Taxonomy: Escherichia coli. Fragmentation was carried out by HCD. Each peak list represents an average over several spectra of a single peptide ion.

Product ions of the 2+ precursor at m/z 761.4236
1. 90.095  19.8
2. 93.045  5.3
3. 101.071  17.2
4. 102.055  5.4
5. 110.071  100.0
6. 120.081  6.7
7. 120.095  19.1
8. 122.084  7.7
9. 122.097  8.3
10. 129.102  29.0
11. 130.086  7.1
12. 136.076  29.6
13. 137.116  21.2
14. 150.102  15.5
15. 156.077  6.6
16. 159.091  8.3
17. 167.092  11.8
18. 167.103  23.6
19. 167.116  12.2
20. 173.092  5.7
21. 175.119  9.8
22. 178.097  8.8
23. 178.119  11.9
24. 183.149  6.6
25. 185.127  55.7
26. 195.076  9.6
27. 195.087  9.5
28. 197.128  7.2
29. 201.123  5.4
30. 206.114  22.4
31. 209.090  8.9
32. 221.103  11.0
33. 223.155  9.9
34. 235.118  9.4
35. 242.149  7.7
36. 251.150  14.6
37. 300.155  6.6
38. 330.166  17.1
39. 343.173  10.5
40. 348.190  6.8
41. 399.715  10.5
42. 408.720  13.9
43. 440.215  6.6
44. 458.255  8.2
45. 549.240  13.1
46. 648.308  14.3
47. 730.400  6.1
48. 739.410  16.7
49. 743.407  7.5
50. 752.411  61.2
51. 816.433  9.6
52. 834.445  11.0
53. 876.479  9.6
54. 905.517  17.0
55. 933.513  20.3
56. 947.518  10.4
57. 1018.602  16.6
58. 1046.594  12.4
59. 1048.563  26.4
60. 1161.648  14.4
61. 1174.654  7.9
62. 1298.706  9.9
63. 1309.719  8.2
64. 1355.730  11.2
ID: R[Label:13C(6)15N(4)]GHLTASTVIQYR[Label:13C(6)15N(4)]
Confidence: 99%
Runners-up: n/a
Formula: C53[13C]12H108N14[15N]8O19
Calculated mass: 1520.8326 Da
Cleavages seen: 11 of 12
Source protein: 2-dehydro-3-deoxygluconokinase (kdgK, P37647)
Position in protein: 286-298
Organism: Escherichia coli
Residues the ladder does not order: S7-T8
What each peak is:
110.071: imm(H)
752.411: precursor-H2O++
185.127: y(1)
136.076: imm(Y)
1048.563: y(9)
933.513: b(9)
101.071: imm(Q)
905.517: a(9)
1018.602: a(10)
251.150: int. HL
1161.648: y(10)
408.720: b(8)-H2O++
1046.594: b(10)
167.116: y(1)-H2O
167.092: int. GH-CO
1355.730: y(12)
834.445: b(8)
947.518: y(8)
223.155: int. HL-CO
1298.706: y(11)
816.433: b(8)-H2O
876.479: y(7)
195.087: int. GH
458.255: b(9)-H2O++
1174.654: b(11)
242.149: int. IQ
348.190: y(2)
173.092: int. TA
201.123: int. TV